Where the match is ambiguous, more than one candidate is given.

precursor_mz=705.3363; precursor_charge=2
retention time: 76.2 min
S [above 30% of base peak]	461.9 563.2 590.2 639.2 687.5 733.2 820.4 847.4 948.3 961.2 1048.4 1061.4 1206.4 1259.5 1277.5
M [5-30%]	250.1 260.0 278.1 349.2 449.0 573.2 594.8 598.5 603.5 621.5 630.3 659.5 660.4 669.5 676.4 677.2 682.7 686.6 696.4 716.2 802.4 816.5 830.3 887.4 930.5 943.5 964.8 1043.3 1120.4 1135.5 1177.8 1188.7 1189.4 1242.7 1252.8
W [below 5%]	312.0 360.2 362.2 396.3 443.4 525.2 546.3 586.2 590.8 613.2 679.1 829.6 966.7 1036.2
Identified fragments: 362.2 y4, 449.0 y5 +S, 563.2 y6 +N, 676.4 y7 +L, 733.2 y8 +G, 820.4 y9 +S, 948.3 y10 +Q, 1061.4 y11 +L, 278.1 b2 +NY, 349.2 b3 +A, 461.9 b4 +L, 590.2 b5 +Q, 677.2 b6 +S, 847.4 b8 +GL, 961.2 b9 +N, 1048.4 b10 +S, 1135.5 b11 +S, 1206.4 b12 +A, 1277.5 b13 +A, 546.3 y6-NH3, 802.4 y9-H2O, 1043.3 y11-H2O, 260.0 b2-H2O, 573.2 b5-NH3, 660.4 b6-NH3, 830.3 b8-NH3, 943.5 b9-H2O, 1189.4 b12-NH3, 1259.5 b13-H2O, 250.1 a2, 696.4 p-H2O^2+
Assignment: NYALQSGLNSSAAN
Probability: 99%
Elemental formula: C58H92N18O23
Intensity explained: 66%
From protein: Major ampullate spidroin 3B variant 3 (MaSp3B3, A0A8X6WIM3)
Location: 2723-2736
Organism: Trichonephila clavipes
Precursor neutral mass: 1408.658 Da
Order taken from the database: N1-Y2

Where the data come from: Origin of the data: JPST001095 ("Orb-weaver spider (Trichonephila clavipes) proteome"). Sampled organism(s): Trichonephila clavipes. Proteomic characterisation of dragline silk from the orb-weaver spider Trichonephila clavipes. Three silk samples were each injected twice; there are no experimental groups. Sample details: material: dragline silk. Proteins were subjected to digestion with trypsin. The instrument was LTQ Orbitrap. Fragment tolerance: 0.5 m/z.